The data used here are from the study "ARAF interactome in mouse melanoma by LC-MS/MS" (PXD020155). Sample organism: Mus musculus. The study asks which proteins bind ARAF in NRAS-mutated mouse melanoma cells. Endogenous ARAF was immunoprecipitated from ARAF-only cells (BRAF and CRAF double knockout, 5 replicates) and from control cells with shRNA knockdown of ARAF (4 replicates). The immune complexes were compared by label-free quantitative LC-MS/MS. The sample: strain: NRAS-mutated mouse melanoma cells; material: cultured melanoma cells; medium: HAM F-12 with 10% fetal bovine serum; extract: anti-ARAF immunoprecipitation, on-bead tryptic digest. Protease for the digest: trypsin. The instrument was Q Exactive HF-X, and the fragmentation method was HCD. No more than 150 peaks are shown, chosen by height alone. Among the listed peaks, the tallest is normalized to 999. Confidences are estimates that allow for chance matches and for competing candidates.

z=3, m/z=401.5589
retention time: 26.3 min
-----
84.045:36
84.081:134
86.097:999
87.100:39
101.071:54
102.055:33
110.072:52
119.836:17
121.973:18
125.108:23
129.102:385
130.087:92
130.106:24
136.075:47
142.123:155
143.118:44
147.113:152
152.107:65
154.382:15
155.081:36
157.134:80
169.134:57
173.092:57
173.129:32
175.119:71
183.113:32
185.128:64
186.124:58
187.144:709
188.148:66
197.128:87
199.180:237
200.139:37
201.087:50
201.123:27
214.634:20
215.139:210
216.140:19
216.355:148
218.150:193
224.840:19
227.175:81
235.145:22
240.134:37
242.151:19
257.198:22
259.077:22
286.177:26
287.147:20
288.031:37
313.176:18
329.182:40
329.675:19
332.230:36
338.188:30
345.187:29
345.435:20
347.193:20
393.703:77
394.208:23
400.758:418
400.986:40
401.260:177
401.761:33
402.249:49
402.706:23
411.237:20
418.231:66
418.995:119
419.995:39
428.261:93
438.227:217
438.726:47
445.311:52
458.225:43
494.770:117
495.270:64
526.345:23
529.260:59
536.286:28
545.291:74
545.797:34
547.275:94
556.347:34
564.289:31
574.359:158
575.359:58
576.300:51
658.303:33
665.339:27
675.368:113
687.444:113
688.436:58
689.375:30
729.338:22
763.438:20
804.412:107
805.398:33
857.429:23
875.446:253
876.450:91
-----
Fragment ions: 84.045 imm(E-H2O), 84.081 imm(K-NH3), 86.097 imm(L/I), 87.100 imm(L/I) 13C, 102.055 imm(E), 129.102 y1-H2O+, 130.087 y1-NH3+, 130.106 y1-H2O+ 13C, 147.113 y1+, 157.134 int. IA-CO, 173.092 int. AE-CO, 185.128 int. IA, 187.144 a2+, 188.148 a2+ 13C, 197.128 b2-H2O+, 200.139 y2-H2O+, 201.087 int. AE, 201.123 y2-NH3+, 215.139 b2+, 218.150 y2+, 286.177 int. TIA, 329.182 y3-H2O+, 329.675 y6-NH3++, 338.188 y6++, 347.193 y3+, 393.703 y7-H2O++, 394.208 y7-H2O++ 13C, 418.231 y4+, 438.227 y8++, 438.726 y8++ 13C, 458.225 int. AEKE, 494.770 y9++, 495.270 y9++ 13C, 529.260 y5-H2O+, 536.286 y10-H2O++, 545.291 y10++, 545.797 y10++ 13C, 547.275 y5+, 675.368 y6+, 804.412 y7+, 857.429 y8-H2O+, 875.446 y8+, 876.450 y8+ 13C
First choice: LTIAEKEAEAK
Probability correct: 99%
PTMs: none | Elemental formula: C52H91N13O19 | Theoretical neutral mass: 1201.6554 Da | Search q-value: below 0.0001 | Protein match: Bifunctional glutamate/proline--tRNA ligase (Eprs1, Q8CGC7) | Precursor neutral mass: 1201.655 Da | Order not shown by the fragments: none